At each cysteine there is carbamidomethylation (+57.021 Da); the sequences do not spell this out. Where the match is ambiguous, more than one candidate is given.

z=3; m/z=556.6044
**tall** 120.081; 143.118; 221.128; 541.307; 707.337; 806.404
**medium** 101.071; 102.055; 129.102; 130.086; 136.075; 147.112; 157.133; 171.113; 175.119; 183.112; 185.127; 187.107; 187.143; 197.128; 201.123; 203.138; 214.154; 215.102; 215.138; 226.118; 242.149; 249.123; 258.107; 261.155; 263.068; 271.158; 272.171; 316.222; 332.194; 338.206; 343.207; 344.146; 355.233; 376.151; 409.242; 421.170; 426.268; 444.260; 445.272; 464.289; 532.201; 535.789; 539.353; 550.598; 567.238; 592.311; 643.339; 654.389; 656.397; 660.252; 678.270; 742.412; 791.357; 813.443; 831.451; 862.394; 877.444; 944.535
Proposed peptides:
- TFGDEQLAVDM[Oxidation]LANK (0.99)
Precursor error: +2.5 ppm; Intensity explained: 47%; Backbone bonds with an ion: 11 of 14; Peptide ends: one end was not made by the enzyme
Fragment matches: 147.112 y1 | 261.155 y2 | 332.194 y3 | 445.272 y4 | 592.311 y5 | 707.337 y6 | 806.404 y7 | 877.444 y8 | 249.123 b2 | 421.170 b4 | 678.270 b6 | 791.357 b7 | 862.394 b8 | 129.102 y1-H2O | 130.086 y1-NH3 | 643.339 y6-CH4SO | 742.412 y7-CH4SO | 813.443 y8-CH4SO | 532.201 b5-H2O | 660.252 b6-H2O | 221.128 a2 | 550.598 prec-H2O+++ | 376.151 internal-DM[Oxidation]L | 101.071 imm(Q) | 102.055 imm(E) | 120.081 imm(F)

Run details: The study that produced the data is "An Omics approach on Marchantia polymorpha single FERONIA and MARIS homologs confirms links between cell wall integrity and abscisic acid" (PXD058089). In terms of species, the sample is from Marchantia polymorpha. Conditions of this sample: run type: fraction series; material: thallus with rhizoids; pooled conditions: Tak-1, Tak-2, Mpfer-1, Mpmri-1; extract: strong cation exchange fractionation; fraction: SCX fraction 5. The digesting enzyme was trypsin. Instrument = Q Exactive Plus; fragmentation = HCD.